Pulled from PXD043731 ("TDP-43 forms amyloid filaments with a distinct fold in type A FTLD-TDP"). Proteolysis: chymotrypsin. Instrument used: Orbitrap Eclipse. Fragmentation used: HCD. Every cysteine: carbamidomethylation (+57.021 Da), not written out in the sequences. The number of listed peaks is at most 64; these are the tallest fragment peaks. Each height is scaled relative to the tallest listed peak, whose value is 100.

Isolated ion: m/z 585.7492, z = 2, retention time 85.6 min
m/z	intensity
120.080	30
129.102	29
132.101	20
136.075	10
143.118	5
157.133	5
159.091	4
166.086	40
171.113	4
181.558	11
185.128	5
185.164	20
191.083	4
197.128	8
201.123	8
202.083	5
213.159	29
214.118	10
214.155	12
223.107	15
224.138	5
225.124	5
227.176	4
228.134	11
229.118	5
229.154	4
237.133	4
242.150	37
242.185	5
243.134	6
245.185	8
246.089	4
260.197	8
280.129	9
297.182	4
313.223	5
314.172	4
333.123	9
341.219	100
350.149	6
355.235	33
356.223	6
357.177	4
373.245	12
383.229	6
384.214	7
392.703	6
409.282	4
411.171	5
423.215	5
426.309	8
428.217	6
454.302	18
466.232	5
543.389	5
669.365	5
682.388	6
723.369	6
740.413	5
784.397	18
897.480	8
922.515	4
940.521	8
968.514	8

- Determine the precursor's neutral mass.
  From (m/z − 1.00728) × 2 we get 1169.484 Da.

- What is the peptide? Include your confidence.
  GGLEAMNSMGGF (near certain)

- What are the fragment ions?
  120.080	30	immonium F
129.102	29	n/a
132.101	20	n/a
136.075	10	n/a
143.118	5	n/a
157.133	5	n/a
159.091	4	n/a
166.086	40	y1
171.113	4	n/a
181.558	11	n/a
185.128	5	n/a
185.164	20	n/a
191.083	4	n/a
197.128	8	n/a
201.123	8	n/a
202.083	5	n/a
213.159	29	n/a
214.118	10	n/a
214.155	12	n/a
223.107	15	y2
224.138	5	n/a
225.124	5	n/a
227.176	4	n/a
228.134	11	b3
229.118	5	n/a
229.154	4	n/a
237.133	4	n/a
242.150	37	n/a
242.185	5	n/a
243.134	6	n/a
245.185	8	n/a
246.089	4	n/a
260.197	8	n/a
280.129	9	y3
297.182	4	n/a
313.223	5	n/a
314.172	4	n/a
333.123	9	n/a
341.219	100	n/a
350.149	6	n/a
355.235	33	n/a
356.223	6	n/a
357.177	4	b4
373.245	12	n/a
383.229	6	n/a
384.214	7	n/a
392.703	6	n/a
409.282	4	n/a
411.171	5	y4
423.215	5	n/a
426.309	8	n/a
428.217	6	b5
454.302	18	n/a
466.232	5	n/a
543.389	5	n/a
669.365	5	n/a
682.388	6	n/a
723.369	6	n/a
740.413	5	n/a
784.397	18	n/a
897.480	8	n/a
922.515	4	n/a
940.521	8	n/a
968.514	8	n/a

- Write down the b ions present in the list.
  b3, b4 and b5.